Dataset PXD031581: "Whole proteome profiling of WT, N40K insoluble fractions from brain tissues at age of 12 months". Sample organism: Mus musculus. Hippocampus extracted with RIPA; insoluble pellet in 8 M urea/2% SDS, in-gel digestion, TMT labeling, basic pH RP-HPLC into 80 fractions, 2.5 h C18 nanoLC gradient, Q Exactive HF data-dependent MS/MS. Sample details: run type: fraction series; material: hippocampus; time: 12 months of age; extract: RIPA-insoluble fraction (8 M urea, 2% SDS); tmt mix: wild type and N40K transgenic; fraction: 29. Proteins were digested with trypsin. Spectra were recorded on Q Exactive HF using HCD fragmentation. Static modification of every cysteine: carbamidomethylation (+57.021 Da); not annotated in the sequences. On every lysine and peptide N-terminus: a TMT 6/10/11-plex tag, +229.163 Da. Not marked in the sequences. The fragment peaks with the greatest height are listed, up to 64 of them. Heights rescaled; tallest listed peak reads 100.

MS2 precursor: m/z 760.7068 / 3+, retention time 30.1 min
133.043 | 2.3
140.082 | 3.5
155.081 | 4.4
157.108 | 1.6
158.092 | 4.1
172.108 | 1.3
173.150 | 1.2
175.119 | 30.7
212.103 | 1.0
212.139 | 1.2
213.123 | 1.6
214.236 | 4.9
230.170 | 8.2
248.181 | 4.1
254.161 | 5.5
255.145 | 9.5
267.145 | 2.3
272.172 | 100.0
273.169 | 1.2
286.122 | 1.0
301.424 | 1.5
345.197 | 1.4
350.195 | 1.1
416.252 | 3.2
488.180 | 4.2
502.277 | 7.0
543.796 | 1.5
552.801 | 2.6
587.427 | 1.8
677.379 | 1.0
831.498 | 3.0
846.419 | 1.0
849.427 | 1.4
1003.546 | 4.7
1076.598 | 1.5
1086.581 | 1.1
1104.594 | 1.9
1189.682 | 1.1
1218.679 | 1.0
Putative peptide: KEDGDTICSGPGMSDPR
Estimated probability: 0.90
Competing matches: none
Modified residues: only the fixed ones | Elemental formula: C87[13C]8H156N24[15N]2O34S2 | Mass error: +2.5 ppm | Explained intensity: 87% | Bond coverage: 6 of 16 | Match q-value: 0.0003 | From protein: CLIP-associating protein 2 (Clasp2, Q8BRT1) | Position in protein: 961-977 | Species: Mus musculus | Neutral mass: 2279.099 Da | Residues the ladder does not order: E2-D3, G4-D5, I7-D15
What each peak is: y1 (175.119), y2 (272.172), b1 (587.427), b3 (831.498), b3^2 (416.252), b5 (1003.546), b5^2 (502.277), b6 (1104.594), b6^2 (552.801), y1-18 (157.108), y1-17 (158.092), y2-18 (254.161), y2-17 (255.145), b6-18 (1086.581), b6-18^2 (543.796), a6 (1076.598), internal-GP (155.081), internal-GPG (212.103), internal-PGM (286.122), internal-PGMSD (488.180), imm C(cam) (133.043), whole tag (230.170)